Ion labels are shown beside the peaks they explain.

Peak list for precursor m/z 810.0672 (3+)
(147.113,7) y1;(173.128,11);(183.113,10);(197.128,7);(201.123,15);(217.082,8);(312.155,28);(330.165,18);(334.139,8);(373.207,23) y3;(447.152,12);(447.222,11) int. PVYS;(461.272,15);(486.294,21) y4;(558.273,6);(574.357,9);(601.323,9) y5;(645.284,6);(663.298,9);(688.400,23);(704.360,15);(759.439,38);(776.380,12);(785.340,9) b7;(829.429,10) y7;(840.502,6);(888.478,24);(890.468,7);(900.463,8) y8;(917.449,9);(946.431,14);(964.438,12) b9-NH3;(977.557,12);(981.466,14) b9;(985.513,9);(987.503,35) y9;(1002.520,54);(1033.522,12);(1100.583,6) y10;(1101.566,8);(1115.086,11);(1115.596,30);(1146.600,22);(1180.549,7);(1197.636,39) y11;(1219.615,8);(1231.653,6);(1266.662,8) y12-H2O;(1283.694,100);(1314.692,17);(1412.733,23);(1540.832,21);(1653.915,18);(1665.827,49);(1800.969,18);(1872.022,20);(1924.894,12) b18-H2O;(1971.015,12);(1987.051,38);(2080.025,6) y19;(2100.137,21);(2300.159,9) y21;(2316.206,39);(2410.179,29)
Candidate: QGYDVSIPVYSPLSAEVDLPEK with a sodium ion in place of a proton (+21.982 Da); the site is not settled
Confidence in the match: highly likely, 90%
Source protein: Exostosin-2 (EXT2, Q93063)
Taxon: Homo sapiens
Measured neutral mass: 2427.180 Da

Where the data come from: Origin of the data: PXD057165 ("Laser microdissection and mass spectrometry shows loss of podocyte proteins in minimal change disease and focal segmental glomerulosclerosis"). Taxonomy: Homo sapiens. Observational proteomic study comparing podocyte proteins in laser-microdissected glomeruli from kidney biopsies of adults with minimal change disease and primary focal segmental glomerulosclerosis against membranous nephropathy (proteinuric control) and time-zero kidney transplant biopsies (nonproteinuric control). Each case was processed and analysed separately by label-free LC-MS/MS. Sample details: material: kidney glomeruli (laser-microdissected, FFPE biopsy); clinical group: membranous nephropathy. enzyme=trypsin. Spectra were acquired on Q Exactive.